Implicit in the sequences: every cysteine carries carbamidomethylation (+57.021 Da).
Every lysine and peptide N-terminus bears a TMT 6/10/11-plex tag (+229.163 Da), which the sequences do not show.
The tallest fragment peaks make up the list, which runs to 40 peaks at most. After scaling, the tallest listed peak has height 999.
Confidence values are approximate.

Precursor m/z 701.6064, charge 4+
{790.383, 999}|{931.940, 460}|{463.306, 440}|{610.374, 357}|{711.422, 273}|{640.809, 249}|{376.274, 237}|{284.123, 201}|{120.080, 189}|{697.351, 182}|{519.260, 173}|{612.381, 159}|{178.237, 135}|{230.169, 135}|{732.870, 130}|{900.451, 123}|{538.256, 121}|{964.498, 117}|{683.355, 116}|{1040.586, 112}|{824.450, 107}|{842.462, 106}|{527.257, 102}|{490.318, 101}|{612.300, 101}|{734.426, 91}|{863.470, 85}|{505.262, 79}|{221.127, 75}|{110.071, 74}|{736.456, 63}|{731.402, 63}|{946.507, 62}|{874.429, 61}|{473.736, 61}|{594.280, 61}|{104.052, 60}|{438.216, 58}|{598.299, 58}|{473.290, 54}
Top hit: FWAHEHWGLADPADVMTFSK
P(correct): 0.99
Mods: only the fixed ones; Formula: C126[13C]8H189N29[15N]2O33S; Calculated monoisotopic mass: 2802.3994 Da; Explained intensity: 74%; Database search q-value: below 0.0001; Taxon: Felis catus; Precursor neutral mass: 2802.396 Da
Peak identities: 104.052 immonium M; 110.071 immonium H; 120.080 immonium F; 230.169 intact tag; 284.123 internal-ADP; 376.274 y1; 463.306 y2; 519.260 b6++; 527.257 b11+++; 610.374 y3; 612.300 b7++; 640.809 b8++; 697.351 b9++; 711.422 y4; 732.870 b10++; 790.383 b11++; 824.450 y5-H2O; 842.462 y5; 874.429 b13++; 900.451 b5; 931.940 b14++
Probable co-eluting peptide: LYIDETVNSNIPINLR, charge 3, m/z 701.73; its peaks: 612.381 y5; 734.426 b4; 863.470 b5; 1040.586 y9

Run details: This one is from Felis catus. Sample details: material: kidney cortex. Protease for the digest: trypsin. Instrument of acquisition: Orbitrap Fusion Lumos.